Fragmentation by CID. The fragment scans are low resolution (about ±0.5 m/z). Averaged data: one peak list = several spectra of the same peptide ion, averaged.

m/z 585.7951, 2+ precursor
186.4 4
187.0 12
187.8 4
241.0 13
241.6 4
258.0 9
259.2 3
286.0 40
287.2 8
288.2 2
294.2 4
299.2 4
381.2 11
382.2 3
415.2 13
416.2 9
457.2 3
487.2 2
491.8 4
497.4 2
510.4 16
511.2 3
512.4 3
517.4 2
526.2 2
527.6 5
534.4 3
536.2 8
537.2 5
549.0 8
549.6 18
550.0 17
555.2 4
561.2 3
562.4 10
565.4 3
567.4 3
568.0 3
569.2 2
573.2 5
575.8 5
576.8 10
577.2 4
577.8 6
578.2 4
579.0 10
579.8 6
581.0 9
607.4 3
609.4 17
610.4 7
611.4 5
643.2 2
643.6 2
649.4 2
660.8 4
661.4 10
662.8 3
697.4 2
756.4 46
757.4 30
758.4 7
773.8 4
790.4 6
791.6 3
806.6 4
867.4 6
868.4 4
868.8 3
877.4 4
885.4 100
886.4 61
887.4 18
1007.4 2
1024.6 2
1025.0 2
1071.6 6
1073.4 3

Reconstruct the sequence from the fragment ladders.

Charge 2+ and m/z 585.7951 put the neutral mass of the precursor at 1169.576 Da.

Reading the y ions from the C-terminus, with water plus a proton (19.018) as the start:
y2 294.2: +275.2 = perhaps F + K/Q, or K/Q + M(+15.99) (order unknown)
y3 381.2: +87.0 = S
y4 510.4: +129.2 = E
y5 609.4: +99.0 = V
y6 756.4: +147.0 = F
y7 885.4: +129.0 = E
y8 1071.6: +186.2 = W
Last y -> MH+ (whole peptide): 99.0 = V

Series: b; read from: N-terminus; start: a proton (1.007):
b2 286.0: +285.0 = perhaps E + R, or V + W (order unknown)
b3 415.2: +129.2 = E
b4 562.4: +147.2 = F
b5 661.4: +99.0 = V
b6 790.4: +129.0 = E
b7 877.4: +87.0 = S
b8 1024.6: +147.2 = F
Whole peptide (MH+, less water) minus the last b ion: 128.0 = K/Q

The peptide matched here is VWEFVESFK; its mass is calculated as 1169.576 Da. Caveat: nothing in these steps tells K from Q.

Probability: 99%
Fragment assignments:
m/z 258.0: a2
m/z 286.0: b2
m/z 294.2: y2
m/z 381.2: y3
m/z 382.2: y3 isotope
m/z 415.2: b3
m/z 510.4: y4
m/z 511.2: y4 isotope
m/z 562.4: b4
m/z 576.8: prec-H2O^2+
m/z 609.4: y5
m/z 610.4: y5 isotope
m/z 661.4: b5
m/z 756.4: y6
m/z 790.4: b6
m/z 791.6: b6 isotope
m/z 867.4: y7-H2O
m/z 877.4: b7
m/z 885.4: y7
m/z 886.4: y7 isotope
m/z 1024.6: b8
m/z 1071.6: y8